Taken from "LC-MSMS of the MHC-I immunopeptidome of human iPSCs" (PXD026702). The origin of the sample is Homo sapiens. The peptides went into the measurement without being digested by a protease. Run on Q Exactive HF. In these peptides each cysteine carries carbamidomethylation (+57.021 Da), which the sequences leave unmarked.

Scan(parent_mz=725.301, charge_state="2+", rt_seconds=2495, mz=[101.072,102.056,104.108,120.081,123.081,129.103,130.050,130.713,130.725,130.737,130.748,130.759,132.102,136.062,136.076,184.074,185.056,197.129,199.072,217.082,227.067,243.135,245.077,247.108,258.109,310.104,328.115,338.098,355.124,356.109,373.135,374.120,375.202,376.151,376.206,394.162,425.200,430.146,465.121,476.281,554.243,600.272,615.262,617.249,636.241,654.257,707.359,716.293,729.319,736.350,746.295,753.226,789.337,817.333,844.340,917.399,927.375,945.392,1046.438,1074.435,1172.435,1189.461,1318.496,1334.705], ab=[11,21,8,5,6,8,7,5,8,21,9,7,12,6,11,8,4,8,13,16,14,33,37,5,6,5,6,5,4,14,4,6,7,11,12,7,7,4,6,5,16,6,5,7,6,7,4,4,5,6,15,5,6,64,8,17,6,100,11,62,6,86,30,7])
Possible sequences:
1. [Acetyl]-SSEDREAQEDEL, 0.99
PTMs: acetylation on the N-terminus
Elemental formula: C56H88N16O29
Share of listed intensity explained: 71%
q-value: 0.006
Source protein: E3 ubiquitin-protein ligase RNF14 (RNF14, Q9UBS8)
Protein positions: 2-13
Taxon: Homo sapiens
Order not fixed by the main ion series: E3-R5
Fragment annotation: 101.072: immonium Q, 102.056: a1, 130.050: b1, 132.102: y1, 199.072: b2-H2O, 217.082: b2, 227.067: internal ED-H2O, 243.135: y2-H2O, 245.077: internal ED, 258.109: internal QE, 328.115: b3-H2O, 355.124: internal QED-H2O, 356.109: internal EDE-H2O, 373.135: internal QED, 374.120: internal EDE, 615.262: y5-H2O, 617.249: b5, 716.293: parent-H2O 2+, 746.295: b6, 789.337: a7, 817.333: b7, 917.399: a8, 927.375: b8-H2O, 945.392: b8, 1046.438: a9, 1074.435: b9, 1172.435: b10-NH3, 1189.461: b10, 1318.496: b11